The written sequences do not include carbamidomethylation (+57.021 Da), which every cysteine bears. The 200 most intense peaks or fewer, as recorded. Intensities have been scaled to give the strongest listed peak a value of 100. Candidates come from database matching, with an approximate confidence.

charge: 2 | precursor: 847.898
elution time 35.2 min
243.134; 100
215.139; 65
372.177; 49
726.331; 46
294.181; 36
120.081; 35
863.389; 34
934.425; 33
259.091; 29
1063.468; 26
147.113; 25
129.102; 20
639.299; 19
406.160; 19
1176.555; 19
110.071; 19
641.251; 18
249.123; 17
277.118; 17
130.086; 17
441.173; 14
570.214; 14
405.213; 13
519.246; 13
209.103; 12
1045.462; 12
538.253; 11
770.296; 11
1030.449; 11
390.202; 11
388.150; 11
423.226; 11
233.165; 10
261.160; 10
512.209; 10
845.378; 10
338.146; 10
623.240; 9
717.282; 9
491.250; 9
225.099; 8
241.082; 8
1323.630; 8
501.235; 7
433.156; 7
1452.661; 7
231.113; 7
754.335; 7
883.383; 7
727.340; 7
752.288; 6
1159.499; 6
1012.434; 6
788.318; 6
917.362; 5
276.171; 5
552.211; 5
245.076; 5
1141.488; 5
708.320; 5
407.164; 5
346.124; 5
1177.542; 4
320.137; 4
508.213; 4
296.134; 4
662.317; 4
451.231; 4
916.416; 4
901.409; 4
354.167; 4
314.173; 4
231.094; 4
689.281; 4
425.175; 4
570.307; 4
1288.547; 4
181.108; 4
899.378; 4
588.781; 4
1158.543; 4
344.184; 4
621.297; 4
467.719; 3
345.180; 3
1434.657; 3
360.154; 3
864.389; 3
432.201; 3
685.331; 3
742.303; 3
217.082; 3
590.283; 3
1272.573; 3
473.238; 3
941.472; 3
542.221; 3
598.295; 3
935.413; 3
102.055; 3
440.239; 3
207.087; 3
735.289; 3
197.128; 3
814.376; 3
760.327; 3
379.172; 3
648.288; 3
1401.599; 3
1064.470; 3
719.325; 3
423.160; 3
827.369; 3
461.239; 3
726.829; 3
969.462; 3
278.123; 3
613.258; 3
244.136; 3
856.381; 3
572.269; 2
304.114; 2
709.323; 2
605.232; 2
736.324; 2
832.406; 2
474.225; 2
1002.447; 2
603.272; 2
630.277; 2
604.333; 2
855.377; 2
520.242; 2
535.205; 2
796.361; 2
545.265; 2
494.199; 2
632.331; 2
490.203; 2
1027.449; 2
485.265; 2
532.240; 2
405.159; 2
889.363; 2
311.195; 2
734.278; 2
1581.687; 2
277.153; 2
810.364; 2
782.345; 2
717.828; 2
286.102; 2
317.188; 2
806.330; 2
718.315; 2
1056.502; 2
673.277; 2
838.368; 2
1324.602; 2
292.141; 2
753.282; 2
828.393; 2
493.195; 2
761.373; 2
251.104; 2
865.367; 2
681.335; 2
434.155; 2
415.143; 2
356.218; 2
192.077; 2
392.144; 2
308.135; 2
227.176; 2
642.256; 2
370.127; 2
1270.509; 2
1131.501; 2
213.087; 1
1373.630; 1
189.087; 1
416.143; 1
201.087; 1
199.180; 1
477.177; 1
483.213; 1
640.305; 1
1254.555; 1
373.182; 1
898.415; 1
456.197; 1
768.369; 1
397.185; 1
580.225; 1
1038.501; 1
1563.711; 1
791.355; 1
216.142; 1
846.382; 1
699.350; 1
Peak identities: {"102.055": "imm. E", "110.071": "imm. H", "120.081": "imm. F", "129.102": "y1-H2O", "130.086": "y1-NH3", "147.113": "y1", "181.108": "int. AH-CO", "189.087": "int. ST", "201.087": "int. EA", "207.087": "int. HS-H2O", "209.103": "int. AH", "215.139": "a2", "216.142": "a2 13C", "217.082": "int. TD", "225.099": "int. HS", "233.165": "int. FL-CO", "241.082": "int. EE-H2O", "243.134": "b2", "244.136": "b2 13C", "245.076": "int. DE", "249.123": "int. EF-CO", "259.091": "int. EE", "261.160": "int. FL", "276.171": "y2-H2O", "277.118": "int. EF", "277.153": "y2-NH3", "278.123": "int. AHS-H2O", "286.102": "int. STD-H2O", "294.181": "y2", "296.134": "int. AHS", "304.114": "int. STD", "314.173": "int. LEA", "320.137": "int. EAH-H2O", "338.146": "int. EAH", "344.184": "a3", "346.124": "int. TDE", "354.167": "b3-H2O", "372.177": "b3", "373.182": "b3 13C", "388.150": "int. EEF-H2O", "390.202": "int. EFL", "392.144": "int. DEF", "397.185": "int. AHST", "405.213": "y3-H2O", "406.160": "int. EEF", "407.164": "int. EEF 13C", "423.226": "y3", "425.175": "int. EAHS", "432.201": "y7²⁺", "433.156": "int. STDE", "434.155": "int. STDE 13C", "441.173": "int. HSTD", "451.231": "int. LEAH", "461.239": "int. FLEA", "467.719": "y8²⁺", "491.250": "a4", "493.195": "int. TDEF", "501.235": "b4-H2O", "519.246": "b4", "520.242": "y4-H2O", "532.240": "y9²⁺", "538.253": "y4", "588.781": "y10²⁺", "604.333": "a5", "632.331": "b5", "639.299": "y5", "640.305": "y5 13C", "662.317": "y11²⁺", "708.320": "y6-H2O", "709.323": "y6-H2O 13C", "717.828": "y12-H2O²⁺", "726.331": "y6", "727.340": "y6 13C", "761.373": "b6", "782.345": "y13-H2O²⁺", "791.355": "y13²⁺", "832.406": "b7", "845.378": "y7-H2O", "846.382": "y7-H2O 13C", "863.389": "y7", "864.389": "y7 13C", "916.416": "y8-H2O", "934.425": "y8", "941.472": "a8", "969.462": "b8", "1045.462": "y9-H2O", "1056.502": "b9", "1063.468": "y9", "1064.470": "y9 13C", "1158.543": "y10-H2O", "1176.555": "y10", "1254.555": "b11-H2O", "1272.573": "b11", "1323.630": "y11", "1434.657": "y12-H2O", "1452.661": "y12", "1563.711": "y13-H2O"}
Possible identities: {"IEEFLEAHSTDEFK": "99%"}
Modified residues: none
Theoretical neutral mass: 1693.7835 Da
Precursor neutral mass: 1693.781 Da
Residues whose order the peaks leave open: none

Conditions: Recorded for this sample: run type: standard. Fragmentation method: HCD. The peptides are synthetic standards.